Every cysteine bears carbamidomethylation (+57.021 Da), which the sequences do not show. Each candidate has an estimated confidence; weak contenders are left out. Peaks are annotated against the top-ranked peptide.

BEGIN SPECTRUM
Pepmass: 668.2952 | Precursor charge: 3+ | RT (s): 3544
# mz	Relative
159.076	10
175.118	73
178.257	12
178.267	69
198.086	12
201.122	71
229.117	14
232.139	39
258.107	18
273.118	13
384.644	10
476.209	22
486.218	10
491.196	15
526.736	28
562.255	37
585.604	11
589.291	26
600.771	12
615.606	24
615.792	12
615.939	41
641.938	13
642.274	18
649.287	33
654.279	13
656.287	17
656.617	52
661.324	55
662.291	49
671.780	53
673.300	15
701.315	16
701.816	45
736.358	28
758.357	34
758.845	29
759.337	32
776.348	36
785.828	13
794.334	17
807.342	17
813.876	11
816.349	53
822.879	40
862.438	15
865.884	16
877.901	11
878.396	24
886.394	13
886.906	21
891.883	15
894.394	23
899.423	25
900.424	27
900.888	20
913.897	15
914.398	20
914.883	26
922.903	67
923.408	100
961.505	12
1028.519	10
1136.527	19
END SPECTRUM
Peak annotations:
159.076	b2
175.118	y1
198.086	b3-H2O
273.118	b4
562.255	y5
615.606	y19+++
615.939	y19+++ iso1
649.287	y20+++
661.324	y6
662.291	precursor-H2O+++
776.348	y7
807.342	y16-H2O++
816.349	y16++
865.884	y17++
894.394	y18++
913.897	y19-H2O++
914.398	y19-NH3++
922.903	y19++
923.408	y19++ iso1
1136.527	y11
Best candidate: GTGGVDTAAVGGVFDVSNADR and a calcium ion in place of two protons (+37.947 Da), position not fixed by the fragments, probable, 90%
Neutral mass: 2001.864 Da

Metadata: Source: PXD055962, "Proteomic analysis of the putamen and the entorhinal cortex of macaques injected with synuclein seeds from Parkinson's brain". Baboons were injected in the striatum with small or large alpha-synuclein proteopathic seeds purified from Parkinson's disease brains to study prion-like spreading in primates. Proteomics of the putamen (local) and entorhinal cortex (distant) was performed to assess temporal and spatial responses to seed injection. Experimental condition: organism: Papio (baboon). Cleavage enzyme: trypsin. MS2 spectra: HCD, acquired on Orbitrap Fusion Lumos.